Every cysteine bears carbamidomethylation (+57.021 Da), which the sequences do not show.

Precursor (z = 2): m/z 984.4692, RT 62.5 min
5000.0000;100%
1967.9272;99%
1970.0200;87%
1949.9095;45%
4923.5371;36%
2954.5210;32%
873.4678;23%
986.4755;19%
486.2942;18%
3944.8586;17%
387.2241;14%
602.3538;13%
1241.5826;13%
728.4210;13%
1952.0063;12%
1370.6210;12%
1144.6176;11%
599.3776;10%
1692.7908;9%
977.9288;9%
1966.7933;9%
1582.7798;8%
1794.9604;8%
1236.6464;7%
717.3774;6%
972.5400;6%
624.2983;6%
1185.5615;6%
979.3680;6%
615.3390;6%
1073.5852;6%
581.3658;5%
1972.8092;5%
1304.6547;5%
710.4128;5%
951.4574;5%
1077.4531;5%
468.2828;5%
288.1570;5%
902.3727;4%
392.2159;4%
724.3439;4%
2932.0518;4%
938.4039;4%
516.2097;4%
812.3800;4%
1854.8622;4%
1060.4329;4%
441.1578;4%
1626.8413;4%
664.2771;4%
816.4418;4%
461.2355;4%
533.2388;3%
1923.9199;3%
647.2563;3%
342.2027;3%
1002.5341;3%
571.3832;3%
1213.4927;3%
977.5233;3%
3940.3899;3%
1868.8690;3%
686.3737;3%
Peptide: QFQEMCATVGVDPLASSK - fairly confident, 90%
PTMs: only the fixed ones; Chemical formula: C83H134N22O29S2; Error: +5.6 ppm; Intensity explained: 27%; Cleavages seen: 11 of 17; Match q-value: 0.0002; Order not shown by the fragments: Q1-F2, Q3-E4, P13-L14, A15-K18
Marked peaks:
5000.0000;100% (unknown)
1967.9272;99% (parent)
1970.0200;87% (unknown)
1949.9095;45% (unknown)
4923.5371;36% (unknown)
2954.5210;32% (unknown)
873.4678;23% (y9)
986.4755;19% (unknown)
486.2942;18% (unknown)
3944.8586;17% (unknown)
387.2241;14% (unknown)
602.3538;13% (y6)
1241.5826;13% (unknown)
728.4210;13% (unknown)
1952.0063;12% (unknown)
1370.6210;12% (unknown)
1144.6176;11% (y12)
599.3776;10% (unknown)
1692.7908;9% (y16)
977.9288;9% (unknown)
1966.7933;9% (unknown)
1582.7798;8% (unknown)
1794.9604;8% (unknown)
1236.6464;7% (unknown)
717.3774;6% (y7)
972.5400;6% (y10)
624.2983;6% (unknown)
1185.5615;6% (unknown)
979.3680;6% (b8-17)
615.3390;6% (unknown)
1073.5852;6% (y11)
581.3658;5% (unknown)
1972.8092;5% (unknown)
1304.6547;5% (y13)
710.4128;5% (unknown)
951.4574;5% (unknown)
1077.4531;5% (b9-18)
468.2828;5% (unknown)
288.1570;5% (unknown)
902.3727;4% (unknown)
392.2159;4% (y4)
724.3439;4% (unknown)
2932.0518;4% (unknown)
938.4039;4% (unknown)
516.2097;4% (b4-17)
812.3800;4% (unknown)
1854.8622;4% (unknown)
1060.4329;4% (unknown)
441.1578;4% (unknown)
1626.8413;4% (unknown)
664.2771;4% (b5)
816.4418;4% (y8)
461.2355;4% (unknown)
533.2388;3% (b4)
1923.9199;3% (unknown)
647.2563;3% (b5-17)
342.2027;3% (unknown)
1002.5341;3% (unknown)
571.3832;3% (unknown)
1213.4927;3% (unknown)
977.5233;3% (unknown)
3940.3899;3% (unknown)
1868.8690;3% (unknown)
686.3737;3% (unknown)

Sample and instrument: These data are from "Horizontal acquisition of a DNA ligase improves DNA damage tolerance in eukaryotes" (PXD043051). Source species: Adineta vaga. Sample conditions: material: whole animal soluble protein extract. Digestion protease: trypsin. The mass spectrometer used for acquisition was timsTOF Pro.